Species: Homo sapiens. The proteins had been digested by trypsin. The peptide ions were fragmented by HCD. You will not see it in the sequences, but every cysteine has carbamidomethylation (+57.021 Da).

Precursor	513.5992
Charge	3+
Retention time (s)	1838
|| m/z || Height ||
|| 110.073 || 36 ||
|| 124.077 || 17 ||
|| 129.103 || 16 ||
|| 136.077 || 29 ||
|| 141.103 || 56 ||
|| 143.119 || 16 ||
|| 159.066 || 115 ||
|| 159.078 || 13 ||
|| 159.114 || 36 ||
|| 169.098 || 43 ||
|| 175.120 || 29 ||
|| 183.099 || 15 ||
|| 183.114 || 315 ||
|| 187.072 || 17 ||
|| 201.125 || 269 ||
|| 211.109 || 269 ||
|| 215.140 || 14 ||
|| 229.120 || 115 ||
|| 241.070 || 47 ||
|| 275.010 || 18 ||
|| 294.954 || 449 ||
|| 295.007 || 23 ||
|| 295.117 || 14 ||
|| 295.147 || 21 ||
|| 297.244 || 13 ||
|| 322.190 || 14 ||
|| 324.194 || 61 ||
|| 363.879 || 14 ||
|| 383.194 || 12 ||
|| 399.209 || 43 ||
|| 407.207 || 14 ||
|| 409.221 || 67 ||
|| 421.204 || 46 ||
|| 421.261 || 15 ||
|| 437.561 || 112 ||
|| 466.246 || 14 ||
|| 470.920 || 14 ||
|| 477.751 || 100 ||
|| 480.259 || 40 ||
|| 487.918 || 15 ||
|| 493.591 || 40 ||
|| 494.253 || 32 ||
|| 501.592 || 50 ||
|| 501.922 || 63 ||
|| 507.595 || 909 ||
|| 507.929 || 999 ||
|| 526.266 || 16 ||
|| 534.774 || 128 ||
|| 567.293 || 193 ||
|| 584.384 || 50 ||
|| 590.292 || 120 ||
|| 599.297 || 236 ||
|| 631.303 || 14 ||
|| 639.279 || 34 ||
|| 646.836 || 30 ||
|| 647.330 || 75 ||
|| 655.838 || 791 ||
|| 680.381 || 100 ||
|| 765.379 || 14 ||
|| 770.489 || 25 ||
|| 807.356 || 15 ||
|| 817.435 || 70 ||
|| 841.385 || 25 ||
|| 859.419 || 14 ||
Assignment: [Acetyl]-SVLENHHLSAAYR [confident, 99%]
Calculated mass: 1537.7637 Da; Bonds covered: 10 of 12; Protein match: Dual specificity calcium/calmodulin-dependent 3',5'-cyclic nucleotide phosphodiesterase 1C (PDE1C, Q14123); Location: 295-307; Protein's organism: Homo sapiens; Neutral mass: 1537.776 Da; Order taken from the database: S1-V2, A11-Y12
Peaks accounted for: 110.073 [imm. H]; 136.077 [imm. Y]; 159.078 [int SA]; 175.120 [y1]; 201.125 [a2]; 211.109 [b2-H2O]; 229.120 [b2]; 324.194 [b3-H2O]; 409.221 [y3]; 421.204 [b7-H2O++]; 437.561 [y11+++]; 477.751 [y8++]; 480.259 [y4]; 507.595 [p-H2O+++]; 507.929 [p-H2O+++ isotope]; 526.266 [y9-NH3++]; 534.774 [y9++]; 567.293 [y5]; 590.292 [y10-H2O++]; 599.297 [y10++]; 646.836 [y11-H2O++]; 647.330 [y11-NH3++]; 655.838 [y11++]; 680.381 [y6]; 817.435 [y7]; 859.419 [b7]